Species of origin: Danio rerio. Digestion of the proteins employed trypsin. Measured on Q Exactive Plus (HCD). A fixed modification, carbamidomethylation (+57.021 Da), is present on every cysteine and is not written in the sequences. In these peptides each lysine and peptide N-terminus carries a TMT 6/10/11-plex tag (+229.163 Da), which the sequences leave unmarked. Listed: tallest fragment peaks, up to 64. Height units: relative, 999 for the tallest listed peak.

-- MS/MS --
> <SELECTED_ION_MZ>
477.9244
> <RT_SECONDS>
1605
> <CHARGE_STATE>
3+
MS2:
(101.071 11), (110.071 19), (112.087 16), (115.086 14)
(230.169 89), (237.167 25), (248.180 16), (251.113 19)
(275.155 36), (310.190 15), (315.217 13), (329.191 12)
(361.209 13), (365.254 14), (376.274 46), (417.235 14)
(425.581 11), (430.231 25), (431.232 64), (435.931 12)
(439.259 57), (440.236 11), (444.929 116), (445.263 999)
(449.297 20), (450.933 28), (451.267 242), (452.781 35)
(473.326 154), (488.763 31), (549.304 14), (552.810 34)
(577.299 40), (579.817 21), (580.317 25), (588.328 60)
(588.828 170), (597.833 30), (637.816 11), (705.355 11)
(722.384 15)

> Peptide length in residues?
Its length is 7 residues.

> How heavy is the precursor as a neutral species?
1430.751 Da = 3 × (m/z − 1.00728).

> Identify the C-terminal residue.
Lysine (K).

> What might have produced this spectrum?
#1 MS(ph)FQRPK: 0.99

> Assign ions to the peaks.
445.263 is prec-H3PO4^3; 473.326 is y2; 230.169 is cleaved tag; 431.232 is b5-H3PO4^2; 376.274 is y1; 577.299 is b3-H3PO4; 452.781 is y5^2; 237.167 is y2^2; 430.231 is b2-H3PO4; 112.087 is imm(R-NH3); 315.217 is y3^2; 361.209 is b1; 705.355 is b4-H3PO4; 101.071 is imm(Q)

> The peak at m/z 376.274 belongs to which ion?
At m/z 376.274: y1, corresponding to the last residue (K), charge 1+.

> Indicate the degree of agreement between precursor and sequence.
Calculated m/z 477.9243 implies an error of +0.2 ppm.